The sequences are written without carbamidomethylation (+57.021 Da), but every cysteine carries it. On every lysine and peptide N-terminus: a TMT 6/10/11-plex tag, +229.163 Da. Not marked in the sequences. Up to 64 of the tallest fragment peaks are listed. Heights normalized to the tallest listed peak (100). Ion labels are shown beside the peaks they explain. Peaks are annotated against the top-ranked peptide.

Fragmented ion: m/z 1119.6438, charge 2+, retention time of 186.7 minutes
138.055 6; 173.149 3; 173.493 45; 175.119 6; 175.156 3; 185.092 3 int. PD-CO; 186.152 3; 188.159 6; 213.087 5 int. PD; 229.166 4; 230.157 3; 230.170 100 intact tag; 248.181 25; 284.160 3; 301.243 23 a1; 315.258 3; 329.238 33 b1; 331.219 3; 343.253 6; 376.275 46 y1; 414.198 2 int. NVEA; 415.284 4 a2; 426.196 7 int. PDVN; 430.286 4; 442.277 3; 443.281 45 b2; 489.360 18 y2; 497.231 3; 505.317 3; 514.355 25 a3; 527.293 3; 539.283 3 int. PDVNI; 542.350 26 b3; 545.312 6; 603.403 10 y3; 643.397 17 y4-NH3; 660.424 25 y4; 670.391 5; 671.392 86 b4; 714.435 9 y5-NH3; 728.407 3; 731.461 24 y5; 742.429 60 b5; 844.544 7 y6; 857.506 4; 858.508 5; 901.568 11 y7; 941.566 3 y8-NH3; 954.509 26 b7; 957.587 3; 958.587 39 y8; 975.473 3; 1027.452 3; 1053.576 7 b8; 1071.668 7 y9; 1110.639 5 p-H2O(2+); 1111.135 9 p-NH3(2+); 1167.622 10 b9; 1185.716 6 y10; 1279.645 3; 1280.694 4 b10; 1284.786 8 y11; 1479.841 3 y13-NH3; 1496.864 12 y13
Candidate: VNVEAPDVNIGGLAGNLK, very high, 99%
Molecular formula: C93[13C]8H170N24[15N]2O30
Calculated monoisotopic mass: 2237.2785 Da
Observed mass: 2237.273 Da

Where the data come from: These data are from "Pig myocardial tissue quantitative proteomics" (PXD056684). Species of origin: Sus scrofa domesticus. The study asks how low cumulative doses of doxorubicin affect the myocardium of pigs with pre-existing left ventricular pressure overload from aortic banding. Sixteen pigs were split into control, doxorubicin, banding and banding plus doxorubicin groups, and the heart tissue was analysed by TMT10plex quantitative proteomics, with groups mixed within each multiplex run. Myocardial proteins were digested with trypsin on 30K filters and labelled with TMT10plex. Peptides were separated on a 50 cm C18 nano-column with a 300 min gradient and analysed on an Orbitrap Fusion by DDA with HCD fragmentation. The sample: strain: Large White; material: myocardial tissue. Digestion protease: trypsin. Note that the data were acquired on Orbitrap Fusion with HCD fragmentation.